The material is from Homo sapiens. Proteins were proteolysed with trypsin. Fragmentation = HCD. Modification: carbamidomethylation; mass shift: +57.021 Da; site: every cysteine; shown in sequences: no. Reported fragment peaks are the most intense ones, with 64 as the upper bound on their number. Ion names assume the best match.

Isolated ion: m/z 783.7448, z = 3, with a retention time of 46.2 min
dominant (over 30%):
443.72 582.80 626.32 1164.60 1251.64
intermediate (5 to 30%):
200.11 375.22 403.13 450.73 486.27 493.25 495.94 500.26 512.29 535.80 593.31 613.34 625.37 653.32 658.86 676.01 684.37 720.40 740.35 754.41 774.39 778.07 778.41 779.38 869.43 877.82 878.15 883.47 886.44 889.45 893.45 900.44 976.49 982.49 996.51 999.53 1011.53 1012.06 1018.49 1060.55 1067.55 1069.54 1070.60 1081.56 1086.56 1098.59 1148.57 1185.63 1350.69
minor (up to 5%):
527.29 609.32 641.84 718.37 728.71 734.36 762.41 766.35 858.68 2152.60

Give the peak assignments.
375.22 is y3 +VEK, 512.29 is y4 +H, 625.37 is y5 +L, 754.41 is y6 +E, 996.51 is y8 +NQ, 1067.55 is y9 +A, 1164.60 is y10 +P, 582.80 is y10^2, 1251.64 is y11 +S, 626.32 is y11^2, 1350.69 is y12 +V, 200.11 is b1 +[+43.0058]-R, 613.34 is b5, 684.37 is b6 +A, 886.44 is b8 +SD, 443.72 is b8^2, 999.53 is b9 +L, 500.26 is b9^2, 1098.59 is b10 +V, 1185.63 is b11 +S, 593.31 is b11^2, 641.84 is b12^2 +P, 869.43 is b8-NH3, 982.49 is b9-NH3, 1081.56 is b10-NH3, 1070.60 is a10, 778.07 is prec-NH3^3, 653.32 is int PANQEL

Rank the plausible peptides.
1. [+43.0058]-RKGEVASDLVSPANQELHVEK, probability 0.99

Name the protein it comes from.
Transcription factor 20 (TCF20, Q9UGU0), residues 1408 to 1428.

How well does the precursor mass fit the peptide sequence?
Calculation gives m/z 783.7434, hence an error of +1.8 ppm.